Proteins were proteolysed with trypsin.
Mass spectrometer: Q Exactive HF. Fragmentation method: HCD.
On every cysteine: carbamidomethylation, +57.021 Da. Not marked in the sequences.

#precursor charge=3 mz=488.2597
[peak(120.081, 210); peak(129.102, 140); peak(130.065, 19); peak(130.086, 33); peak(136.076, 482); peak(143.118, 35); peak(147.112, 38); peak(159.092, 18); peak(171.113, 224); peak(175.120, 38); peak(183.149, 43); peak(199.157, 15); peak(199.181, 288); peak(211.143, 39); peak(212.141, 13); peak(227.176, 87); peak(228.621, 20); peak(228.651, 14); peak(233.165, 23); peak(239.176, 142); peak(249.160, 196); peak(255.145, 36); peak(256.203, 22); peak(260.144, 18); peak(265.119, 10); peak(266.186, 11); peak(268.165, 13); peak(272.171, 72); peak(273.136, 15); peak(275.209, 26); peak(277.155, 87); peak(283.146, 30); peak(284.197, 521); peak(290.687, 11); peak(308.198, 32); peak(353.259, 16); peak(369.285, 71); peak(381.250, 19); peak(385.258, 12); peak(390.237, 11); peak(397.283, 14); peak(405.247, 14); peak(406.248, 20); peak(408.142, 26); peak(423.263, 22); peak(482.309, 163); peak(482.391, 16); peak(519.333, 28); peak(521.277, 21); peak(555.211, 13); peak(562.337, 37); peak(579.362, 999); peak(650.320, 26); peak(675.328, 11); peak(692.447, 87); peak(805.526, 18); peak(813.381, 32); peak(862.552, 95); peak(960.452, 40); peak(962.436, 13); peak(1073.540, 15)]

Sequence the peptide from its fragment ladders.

The 3+ precursor at m/z 488.2597 corresponds to a neutral mass of 1461.757 Da.

We read the y series from the C-terminus, starting from water plus a proton (19.018):
y1 147.112: +128.094 = K
y2 275.209: +128.097 = K
y3 406.248: +131.039 = M
y4 521.277: +115.029 = D
y5 650.320: +129.043 = E
y6 813.381: +163.061 = Y
y7 960.452: +147.071 = F
y8 1073.540: +113.088 = L/I
From the last y ion to the intact peptide (MH+): 389.22 = an unassigned stretch

Beginning at a proton (1.007), read the b ions from the N-terminus:
b2 227.176: +226.169 = perhaps L/I + L/I
b3 390.237: +163.061 = Y

These singly charged ions give only part of the sequence: <gap 226.169>YLFYEDMKK. Any L could be I.

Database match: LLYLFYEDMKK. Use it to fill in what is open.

The gap of 226.169 is LL, calculated 226.168.
Peptide mass: 1461.758 Da (calculated).

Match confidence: very strong
Marked peaks: 120.081 immonium F, 129.102 y(1)-H2O, 130.086 y(1)-NH3, 136.076 immonium Y, 147.112 y(1), 199.181 a(2), 227.176 b(2), 275.209 y(2), 390.237 b(3), 406.248 y(3), 408.142 int YED, 521.277 y(4), 555.211 int FYED, 650.320 y(5), 813.381 y(6), 960.452 y(7), 1073.540 y(8)
Probably mixed in: IGLLPPIPR/2 at m/z 488.32, with 171.113 b(2), 175.120 y(1), 272.171 y(2), 284.197 b(3), 385.258 y(3), 397.283 b(4), 482.309 y(4), 579.362 y(5), 692.447 y(6), 805.526 y(7), 862.552 y(8)